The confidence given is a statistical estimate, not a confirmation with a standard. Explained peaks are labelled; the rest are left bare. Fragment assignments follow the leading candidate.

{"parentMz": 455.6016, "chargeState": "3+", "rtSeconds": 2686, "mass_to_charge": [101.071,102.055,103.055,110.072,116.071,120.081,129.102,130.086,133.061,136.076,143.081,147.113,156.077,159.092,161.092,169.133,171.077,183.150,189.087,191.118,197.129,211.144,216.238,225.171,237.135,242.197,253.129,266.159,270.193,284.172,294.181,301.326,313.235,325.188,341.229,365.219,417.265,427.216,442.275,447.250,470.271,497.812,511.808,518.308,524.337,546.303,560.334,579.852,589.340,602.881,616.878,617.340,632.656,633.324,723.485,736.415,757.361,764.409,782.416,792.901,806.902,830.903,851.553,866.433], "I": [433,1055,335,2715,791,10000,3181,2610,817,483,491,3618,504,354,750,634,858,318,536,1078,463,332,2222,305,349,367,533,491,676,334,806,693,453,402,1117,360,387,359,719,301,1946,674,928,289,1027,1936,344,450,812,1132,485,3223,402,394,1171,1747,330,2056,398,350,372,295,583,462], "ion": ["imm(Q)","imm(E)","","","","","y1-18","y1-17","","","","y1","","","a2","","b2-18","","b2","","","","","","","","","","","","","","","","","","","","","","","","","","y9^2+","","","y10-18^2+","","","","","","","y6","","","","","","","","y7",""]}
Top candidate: STEPVQPRPLLK (prob. 0.90)
Elemental formula: C61H105N17O18
Mass error: +0.5 ppm
Share of listed intensity explained: 25%
Source protein: Synaptotagmin-13 (Syt13, Q9EQT6)
Organism: Mus musculus

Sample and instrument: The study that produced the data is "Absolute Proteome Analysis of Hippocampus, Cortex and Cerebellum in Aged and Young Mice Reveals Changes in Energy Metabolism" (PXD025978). Species: Mus musculus. Recorded for this sample: strain: C57BL/10J; extract: SDS lysate, MED FASP LysC and trypsin digest. The enzyme used for digestion was trypsin. The measurements used Q Exactive HF as the mass spectrometer and HCD for fragmentation.